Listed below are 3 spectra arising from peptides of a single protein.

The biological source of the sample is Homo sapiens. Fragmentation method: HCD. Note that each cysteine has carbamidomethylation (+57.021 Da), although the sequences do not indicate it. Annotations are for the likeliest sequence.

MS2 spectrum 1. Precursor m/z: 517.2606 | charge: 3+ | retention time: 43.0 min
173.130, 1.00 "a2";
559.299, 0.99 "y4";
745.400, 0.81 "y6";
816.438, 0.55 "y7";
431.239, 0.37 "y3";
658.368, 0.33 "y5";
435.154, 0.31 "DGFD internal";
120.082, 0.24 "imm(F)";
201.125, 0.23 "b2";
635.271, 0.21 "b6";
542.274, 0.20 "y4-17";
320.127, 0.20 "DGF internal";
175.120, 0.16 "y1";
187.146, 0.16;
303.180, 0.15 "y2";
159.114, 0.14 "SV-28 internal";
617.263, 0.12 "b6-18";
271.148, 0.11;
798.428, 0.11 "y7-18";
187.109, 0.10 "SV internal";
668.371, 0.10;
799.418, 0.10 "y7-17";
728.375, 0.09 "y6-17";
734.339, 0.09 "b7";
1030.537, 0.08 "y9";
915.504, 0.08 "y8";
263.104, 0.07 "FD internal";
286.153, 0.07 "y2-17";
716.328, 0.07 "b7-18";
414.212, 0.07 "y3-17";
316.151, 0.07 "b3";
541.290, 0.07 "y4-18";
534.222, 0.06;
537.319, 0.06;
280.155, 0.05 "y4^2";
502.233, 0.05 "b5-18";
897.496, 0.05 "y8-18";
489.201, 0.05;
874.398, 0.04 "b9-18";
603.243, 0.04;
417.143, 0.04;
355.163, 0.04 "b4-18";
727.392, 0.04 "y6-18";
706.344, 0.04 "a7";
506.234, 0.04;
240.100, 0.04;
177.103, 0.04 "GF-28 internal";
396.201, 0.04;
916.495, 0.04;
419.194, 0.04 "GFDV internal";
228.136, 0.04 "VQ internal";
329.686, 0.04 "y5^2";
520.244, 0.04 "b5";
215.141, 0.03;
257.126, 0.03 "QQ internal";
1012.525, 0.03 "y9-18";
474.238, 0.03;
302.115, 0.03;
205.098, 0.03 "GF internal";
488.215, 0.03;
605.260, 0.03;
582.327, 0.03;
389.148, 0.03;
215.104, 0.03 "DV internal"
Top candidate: SLDGFDVASVQQQR (confidence 99%)

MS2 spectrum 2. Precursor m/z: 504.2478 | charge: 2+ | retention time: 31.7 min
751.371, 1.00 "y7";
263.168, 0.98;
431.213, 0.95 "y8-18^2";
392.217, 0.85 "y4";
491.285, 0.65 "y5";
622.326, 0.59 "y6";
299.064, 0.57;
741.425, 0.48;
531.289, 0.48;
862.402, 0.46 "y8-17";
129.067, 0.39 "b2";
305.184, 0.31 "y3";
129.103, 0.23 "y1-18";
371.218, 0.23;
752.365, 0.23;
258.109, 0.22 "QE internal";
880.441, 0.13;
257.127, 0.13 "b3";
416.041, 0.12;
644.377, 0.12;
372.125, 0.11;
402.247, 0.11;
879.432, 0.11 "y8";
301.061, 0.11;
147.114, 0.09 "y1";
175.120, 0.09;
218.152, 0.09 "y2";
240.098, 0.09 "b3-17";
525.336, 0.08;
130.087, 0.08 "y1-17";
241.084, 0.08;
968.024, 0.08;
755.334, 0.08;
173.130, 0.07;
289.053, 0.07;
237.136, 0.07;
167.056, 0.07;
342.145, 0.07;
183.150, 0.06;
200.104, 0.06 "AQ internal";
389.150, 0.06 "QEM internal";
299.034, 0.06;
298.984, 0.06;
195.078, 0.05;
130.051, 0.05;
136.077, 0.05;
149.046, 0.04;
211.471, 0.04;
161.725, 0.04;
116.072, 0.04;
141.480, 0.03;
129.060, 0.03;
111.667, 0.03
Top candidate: GAQEMVSSAK (confidence 99%)

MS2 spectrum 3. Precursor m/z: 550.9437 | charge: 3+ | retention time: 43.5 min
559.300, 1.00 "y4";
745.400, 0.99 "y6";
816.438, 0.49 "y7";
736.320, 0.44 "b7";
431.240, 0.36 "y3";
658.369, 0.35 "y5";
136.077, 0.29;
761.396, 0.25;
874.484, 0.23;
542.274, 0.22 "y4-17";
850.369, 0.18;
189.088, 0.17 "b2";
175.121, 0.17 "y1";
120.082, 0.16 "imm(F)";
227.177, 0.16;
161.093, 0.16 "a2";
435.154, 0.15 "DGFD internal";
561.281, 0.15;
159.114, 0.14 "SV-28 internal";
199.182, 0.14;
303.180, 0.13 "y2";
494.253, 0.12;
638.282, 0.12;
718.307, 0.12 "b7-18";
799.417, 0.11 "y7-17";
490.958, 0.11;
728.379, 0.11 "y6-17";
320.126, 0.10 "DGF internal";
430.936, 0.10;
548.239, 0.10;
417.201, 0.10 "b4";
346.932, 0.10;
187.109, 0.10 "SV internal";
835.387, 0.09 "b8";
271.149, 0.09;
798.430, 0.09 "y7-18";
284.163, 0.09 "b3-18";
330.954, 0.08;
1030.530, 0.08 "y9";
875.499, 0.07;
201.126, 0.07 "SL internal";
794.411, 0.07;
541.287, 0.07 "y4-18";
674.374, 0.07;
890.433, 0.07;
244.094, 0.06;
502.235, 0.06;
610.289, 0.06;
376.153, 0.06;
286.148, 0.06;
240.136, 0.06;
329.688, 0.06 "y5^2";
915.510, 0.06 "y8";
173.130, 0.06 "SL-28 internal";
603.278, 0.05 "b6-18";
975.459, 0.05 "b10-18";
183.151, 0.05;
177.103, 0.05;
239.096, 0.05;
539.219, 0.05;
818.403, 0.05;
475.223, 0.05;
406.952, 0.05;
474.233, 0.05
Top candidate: TSLDGFDVASVQQQR (confidence 99%)

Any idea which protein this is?
Perilipin-3 (PLIN3, O60664).

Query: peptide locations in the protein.
GAQEMVSSAK (131-140), TSLDGFDVASVQQQR (216-230), SLDGFDVASVQQQR (217-230).

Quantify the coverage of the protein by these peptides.
Residue count: 25 covered of 434 total (6%).